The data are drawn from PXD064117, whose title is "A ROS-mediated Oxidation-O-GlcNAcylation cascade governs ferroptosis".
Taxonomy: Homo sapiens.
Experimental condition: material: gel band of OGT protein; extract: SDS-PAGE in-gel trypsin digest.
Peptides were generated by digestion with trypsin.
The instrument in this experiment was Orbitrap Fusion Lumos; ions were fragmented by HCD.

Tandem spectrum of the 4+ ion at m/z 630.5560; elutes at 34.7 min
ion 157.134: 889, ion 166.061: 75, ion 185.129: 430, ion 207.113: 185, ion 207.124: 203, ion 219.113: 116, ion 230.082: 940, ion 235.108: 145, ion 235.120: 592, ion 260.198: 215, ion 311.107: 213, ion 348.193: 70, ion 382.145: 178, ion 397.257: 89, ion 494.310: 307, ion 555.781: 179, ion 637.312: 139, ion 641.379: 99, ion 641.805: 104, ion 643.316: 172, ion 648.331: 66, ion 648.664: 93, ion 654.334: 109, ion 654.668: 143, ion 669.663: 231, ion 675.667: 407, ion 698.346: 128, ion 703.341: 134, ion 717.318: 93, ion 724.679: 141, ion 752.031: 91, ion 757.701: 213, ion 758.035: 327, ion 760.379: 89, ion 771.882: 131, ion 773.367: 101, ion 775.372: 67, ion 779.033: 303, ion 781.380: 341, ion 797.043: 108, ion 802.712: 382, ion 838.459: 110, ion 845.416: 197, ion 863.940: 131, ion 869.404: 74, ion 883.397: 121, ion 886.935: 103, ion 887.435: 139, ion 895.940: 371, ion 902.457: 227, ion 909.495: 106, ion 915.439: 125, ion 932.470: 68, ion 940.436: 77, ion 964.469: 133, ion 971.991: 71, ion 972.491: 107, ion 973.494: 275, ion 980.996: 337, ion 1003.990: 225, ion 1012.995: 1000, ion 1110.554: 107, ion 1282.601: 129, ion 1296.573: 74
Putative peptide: LAYM(ox)PHTFFIGDHANM(ox)FPHLK (99%)
Modified residues: oxidation on M4 and oxidation on M16
Molecular formula: C118H167N29O29S2
Monoisotopic mass: 2518.1926 Da
Mass error: +0.9 ppm
Share of listed intensity explained: 69%
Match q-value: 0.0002
From protein: UDP-N-acetylglucosamine--peptide N-acetylglucosaminyltransferase 110 kDa subunit (OGT, O15294)
Residues: 696-716
Neutral mass: 2518.195 Da
Order not shown by the fragments: G11-D12, N15-M16, L20-K21
Fragment annotation:
157.134  a2+
185.129  b2+
207.113  AY-CO internal
207.124  PH-CO internal
235.108  AY internal
235.120  PH internal
260.198  y2+
311.107  YM(ox) internal
348.193  b3+
382.145  AYM(ox) internal
397.257  y3+
494.310  y4+
555.781  y9++
641.379  y5+
641.805  y11++
643.316  y16+++
675.667  y17+++
698.346  y12++
724.679  y18+++
771.882  y13++
779.033  y19+++
802.712  y20+++
838.459  y7-CH4SO+
845.416  y14++
863.940  y15-CH4SO++
886.935  y15-H2O++
887.435  y15-NH3++
895.940  y15++
902.457  y7+
909.495  y8-CH4SO+
932.470  y16-CH4SO++
964.469  y16++
973.494  y8+
980.996  y17-CH4SO++
1003.990  y17-H2O++
1012.995  y17++
1110.554  y9+
1282.601  y11+